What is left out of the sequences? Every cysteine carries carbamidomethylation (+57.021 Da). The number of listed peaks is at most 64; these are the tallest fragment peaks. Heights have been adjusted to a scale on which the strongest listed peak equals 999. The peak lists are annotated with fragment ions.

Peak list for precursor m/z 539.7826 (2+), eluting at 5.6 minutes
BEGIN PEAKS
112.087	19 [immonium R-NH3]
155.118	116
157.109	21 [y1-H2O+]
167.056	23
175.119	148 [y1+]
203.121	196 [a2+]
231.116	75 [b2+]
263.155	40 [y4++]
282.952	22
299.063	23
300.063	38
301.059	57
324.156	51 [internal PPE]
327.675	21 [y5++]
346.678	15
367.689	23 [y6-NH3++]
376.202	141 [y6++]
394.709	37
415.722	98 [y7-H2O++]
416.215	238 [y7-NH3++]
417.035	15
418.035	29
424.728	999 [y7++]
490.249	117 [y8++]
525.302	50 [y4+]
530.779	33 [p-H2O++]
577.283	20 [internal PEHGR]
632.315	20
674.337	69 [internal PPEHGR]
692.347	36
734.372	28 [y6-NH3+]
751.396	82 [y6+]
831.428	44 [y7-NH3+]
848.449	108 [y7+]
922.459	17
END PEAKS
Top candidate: VMPPEHGRR
Assignment confidence: secure
Also possible: n/a
Mods: none
Molecular formula: C45H75N17O12S
Mass error: +0.4 ppm
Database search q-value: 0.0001
Neutral mass: 1077.551 Da
Order taken from the database: H6-R8

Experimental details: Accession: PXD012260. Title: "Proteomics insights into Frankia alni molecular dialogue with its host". Species sampled: Frankia alni ACN14a. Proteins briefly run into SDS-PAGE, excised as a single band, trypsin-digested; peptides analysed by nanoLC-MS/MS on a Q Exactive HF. Sample details: strain: ACN14a. The protein sample was treated with trypsin for digestion.